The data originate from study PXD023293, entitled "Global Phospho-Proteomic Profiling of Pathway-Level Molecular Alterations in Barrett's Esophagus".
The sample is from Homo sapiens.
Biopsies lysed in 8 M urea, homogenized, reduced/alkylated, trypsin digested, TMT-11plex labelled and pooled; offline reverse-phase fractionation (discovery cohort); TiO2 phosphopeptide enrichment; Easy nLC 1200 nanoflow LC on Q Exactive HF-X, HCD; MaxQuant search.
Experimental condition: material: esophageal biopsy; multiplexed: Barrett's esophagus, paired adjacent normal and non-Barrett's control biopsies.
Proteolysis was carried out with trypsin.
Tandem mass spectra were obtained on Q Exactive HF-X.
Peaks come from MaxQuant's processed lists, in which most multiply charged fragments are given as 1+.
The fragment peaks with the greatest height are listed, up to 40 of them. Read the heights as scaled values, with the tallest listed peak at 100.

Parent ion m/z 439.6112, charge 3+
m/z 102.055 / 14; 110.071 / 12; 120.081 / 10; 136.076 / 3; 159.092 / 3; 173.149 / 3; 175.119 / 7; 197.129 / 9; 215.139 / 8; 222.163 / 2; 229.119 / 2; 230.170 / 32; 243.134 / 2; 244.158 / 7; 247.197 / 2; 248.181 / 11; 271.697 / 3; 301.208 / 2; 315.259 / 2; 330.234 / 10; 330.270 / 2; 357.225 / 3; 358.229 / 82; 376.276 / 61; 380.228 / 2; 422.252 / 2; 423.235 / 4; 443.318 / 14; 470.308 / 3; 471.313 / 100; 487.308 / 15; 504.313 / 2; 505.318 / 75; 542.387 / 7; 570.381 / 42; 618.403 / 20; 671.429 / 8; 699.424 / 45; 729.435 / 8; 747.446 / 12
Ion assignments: E immonium at 102.055, internal-EI-CO at 215.139, internal-VE at 229.119, whole tag at 230.170, internal-EI at 243.134, y2-H2O++ at 244.158, a1 at 330.234, b1 at 358.229, y1 at 376.276, a2 at 443.318, b2 at 471.313, y2-H2O at 487.308, y2 at 505.318, a3 at 542.387, b3 at 570.381, y3 at 618.403, a4 at 671.429, b4 at 699.424, y4-H2O at 729.435, y4 at 747.446
Interpretation: [+229.1629]-QLVEIEK[+229.1629]
P(correct): 95%
Mods: a TMT 6/10/11-plex tag on the N-terminus and a TMT 6/10/11-plex tag on K7 | Calculated monoisotopic mass: 1315.8117 Da | Precursor mass error: +0.1 ppm | Intensity explained: 87% | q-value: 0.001